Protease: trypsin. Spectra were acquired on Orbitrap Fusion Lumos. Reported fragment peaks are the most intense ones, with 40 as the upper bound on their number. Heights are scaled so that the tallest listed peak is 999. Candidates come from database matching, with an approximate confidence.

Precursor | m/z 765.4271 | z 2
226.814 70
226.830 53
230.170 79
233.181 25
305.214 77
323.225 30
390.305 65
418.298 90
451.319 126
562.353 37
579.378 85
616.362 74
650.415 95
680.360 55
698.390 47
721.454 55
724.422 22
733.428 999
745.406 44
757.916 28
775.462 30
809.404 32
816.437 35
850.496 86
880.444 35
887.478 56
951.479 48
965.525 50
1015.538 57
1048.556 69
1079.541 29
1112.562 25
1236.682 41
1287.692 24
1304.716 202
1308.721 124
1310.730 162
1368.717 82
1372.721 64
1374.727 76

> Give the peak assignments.
451.319 is y1+, 579.378 is y2+, 650.415 is y3+, 721.454 is y4+, 850.496 is y5+, 965.525 is y6+, 1112.562 is y7+, 418.298 is b1+, 680.360 is b3+, 809.404 is b4+, 880.444 is b5+, 951.479 is b6+, 1079.541 is b7+, 562.353 is y2-NH3+, 1048.556 is y7-CH4SO+, 616.362 is b3-CH4SO+, 745.406 is b4-CH4SO+, 887.478 is b6-CH4SO+, 1015.538 is b7-CH4SO+, 390.305 is a1+, 733.428 is precursor-CH4SO++, 305.214 is tag ion

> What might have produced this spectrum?
(tmtpro)-LM(ox)DEAAQK(tmtpro)
Certainty: very strong

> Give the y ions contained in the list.
y1, y2, y3, y4, y5, y6 and y7.

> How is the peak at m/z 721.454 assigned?
The identity of the m/z 721.454 peak is y4+: the last 4 residues (AAQK), charge 1+.

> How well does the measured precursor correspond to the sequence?
The m/z calculates to 765.4281, so the error is -1.3 ppm.